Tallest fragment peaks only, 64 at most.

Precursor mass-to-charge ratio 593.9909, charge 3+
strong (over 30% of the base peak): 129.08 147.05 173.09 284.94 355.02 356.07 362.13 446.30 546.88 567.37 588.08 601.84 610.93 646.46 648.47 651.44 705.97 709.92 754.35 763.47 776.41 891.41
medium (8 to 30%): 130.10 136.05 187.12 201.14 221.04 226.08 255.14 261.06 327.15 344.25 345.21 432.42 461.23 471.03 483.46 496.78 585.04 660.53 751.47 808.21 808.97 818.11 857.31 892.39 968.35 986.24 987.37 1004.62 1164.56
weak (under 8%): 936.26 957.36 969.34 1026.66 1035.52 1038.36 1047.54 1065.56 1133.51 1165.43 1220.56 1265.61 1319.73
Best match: [Formyl]-ILDDLRHLESVVTNK
Certainty: likely, 80%
Alternatives: none found
Matched peaks: y1 at 147.05, y2 at 261.06, y3 at 362.13, y4 at 461.23, y7 at 776.41, y9 at 1026.66, y11++ at 648.47, y12++ at 705.97, y12+++ at 471.03, y13++ at 763.47, y14+++ at 546.88, b2 at 255.14, b6 at 754.35, b7 at 891.41, b7++ at 446.30, b8 at 1004.62, b9 at 1133.51, b9++ at 567.37, b10 at 1220.56, b10++ at 610.93, b11 at 1319.73, b11++ at 660.53, b12++ at 709.92, y1-H2O at 129.08, y3-NH3 at 345.21, y10-H2O at 1164.56, b10-H2O++ at 601.84, b11-H2O++ at 651.44, b13-H2O++ at 751.47, prec-H2O+++ at 588.08, b7 13C at 892.39, y10-H2O 13C at 1165.43

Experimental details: Protease used: trypsin. The peptide ions were fragmented by HCD; the mass spectrometer was Orbitrap Fusion. Fragment m/z values are accurate only to about 0.5.